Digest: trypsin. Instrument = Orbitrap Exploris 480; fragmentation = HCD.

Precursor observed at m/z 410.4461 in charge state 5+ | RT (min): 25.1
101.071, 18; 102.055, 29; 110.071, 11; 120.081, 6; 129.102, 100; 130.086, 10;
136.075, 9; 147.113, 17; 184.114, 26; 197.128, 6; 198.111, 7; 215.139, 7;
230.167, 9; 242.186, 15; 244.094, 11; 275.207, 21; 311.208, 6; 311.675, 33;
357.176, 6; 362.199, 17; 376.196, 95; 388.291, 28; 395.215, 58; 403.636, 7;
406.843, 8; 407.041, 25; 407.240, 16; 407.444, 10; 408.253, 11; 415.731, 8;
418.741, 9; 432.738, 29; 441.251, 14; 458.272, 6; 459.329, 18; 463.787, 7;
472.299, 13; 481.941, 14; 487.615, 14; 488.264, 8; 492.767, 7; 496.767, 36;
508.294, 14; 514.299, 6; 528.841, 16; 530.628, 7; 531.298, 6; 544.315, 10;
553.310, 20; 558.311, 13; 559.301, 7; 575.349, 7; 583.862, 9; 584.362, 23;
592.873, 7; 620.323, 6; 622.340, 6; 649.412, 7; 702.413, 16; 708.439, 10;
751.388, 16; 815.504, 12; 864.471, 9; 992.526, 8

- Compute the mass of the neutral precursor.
  It comes to 2047.194 Da, via (m/z − 1.00728) × 5.

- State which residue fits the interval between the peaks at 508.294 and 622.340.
  They sit 114.046 apart, and that matches asparagine (N) (residue mass 114.043).

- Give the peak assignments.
  147.113 is y1; 275.207 is y2; 388.291 is y3; 459.329 is y4; 230.167 is y4^2; 702.413 is y6; 815.504 is y7; 408.253 is y7^2; 472.299 is y8^2; 528.841 is y9^2; 592.873 is y10^2; 649.412 is y11^2; 395.215 is b3; 198.111 is b3^2; 508.294 is b4; 622.340 is b5; 311.675 is b5^2; 751.388 is b6; 376.196 is b6^2; 864.471 is b7; 432.738 is b7^2; 992.526 is b8; 496.767 is b8^2; 553.310 is b9^2; 487.615 is b12^3; 530.628 is b13^3; 129.102 is y1-H2O; 130.086 is y1-NH3; 463.787 is y8-NH3^2; 583.862 is y10-H2O^2; 584.362 is y10-NH3^2; 406.843 is precursor-H2O^5; 407.041 is precursor-NH3^5; 242.186 is internal LK; 244.094 is internal NE; 357.176 is internal LNE; 101.071 is immonium Q; 102.055 is immonium E; 110.071 is immonium H; 407.240 is precursor-NH3^5 iso1; 407.444 is precursor-NH3^5 iso2

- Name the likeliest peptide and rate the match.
  RTHLNELQLKINEALKK
Confidence: almost certain

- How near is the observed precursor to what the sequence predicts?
  Using the theoretical m/z of 410.4453, one obtains an error of +1.9 ppm.

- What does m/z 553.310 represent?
  m/z 553.310 is b9^2: the first 9 residues (RTHLNELQL), charge 2+.

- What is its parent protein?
  RNA polymerase, sigma-24 subunit, ECF subfamily (Amuc_0459, B2UNI5), residues 130 to 146.

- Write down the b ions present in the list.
  b3, b4, b5, b6, b7, b8, b9, b12 and b13.